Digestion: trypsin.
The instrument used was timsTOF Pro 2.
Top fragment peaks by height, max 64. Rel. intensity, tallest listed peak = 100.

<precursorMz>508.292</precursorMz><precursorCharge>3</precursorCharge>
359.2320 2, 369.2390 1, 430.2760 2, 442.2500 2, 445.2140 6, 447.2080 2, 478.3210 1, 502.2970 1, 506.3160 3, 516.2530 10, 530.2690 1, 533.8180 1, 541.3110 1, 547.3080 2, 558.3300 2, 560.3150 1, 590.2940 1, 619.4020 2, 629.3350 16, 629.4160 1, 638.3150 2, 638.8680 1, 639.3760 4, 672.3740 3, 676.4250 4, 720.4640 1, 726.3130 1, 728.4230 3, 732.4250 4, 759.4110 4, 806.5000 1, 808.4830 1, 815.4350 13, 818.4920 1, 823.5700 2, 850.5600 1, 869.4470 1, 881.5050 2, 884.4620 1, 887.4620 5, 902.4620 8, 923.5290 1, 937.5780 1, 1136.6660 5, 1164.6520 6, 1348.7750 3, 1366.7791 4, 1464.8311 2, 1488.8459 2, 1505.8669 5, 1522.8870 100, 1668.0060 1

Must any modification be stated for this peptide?
No.

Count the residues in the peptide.
Length: 14 residues.

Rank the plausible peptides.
{"RRPLLGASNQALAR": "fairly high"}

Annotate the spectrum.
1522.89,precursor
1164.65,b11
887.46,y9
759.41,y7
639.38,b12^2
676.43,b6-NH3
1366.78,y13
1348.78,b13
506.32,b4-NH3
672.37,y6
547.31,b10^2
558.33,y5
430.28,y4
359.23,y3
619.40,b5-NH3
869.45,y9-H2O
502.30,precursor-H2O^3
541.31,y5-NH3

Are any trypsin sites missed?
1 altogether: after R1.

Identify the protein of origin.
Eosinophil peroxidase (EPX, P11678), residues 156 to 169.

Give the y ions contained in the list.
y3, y4, y5, y6, y7, y9 and y13.

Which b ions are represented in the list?
b10, b11, b12 and b13.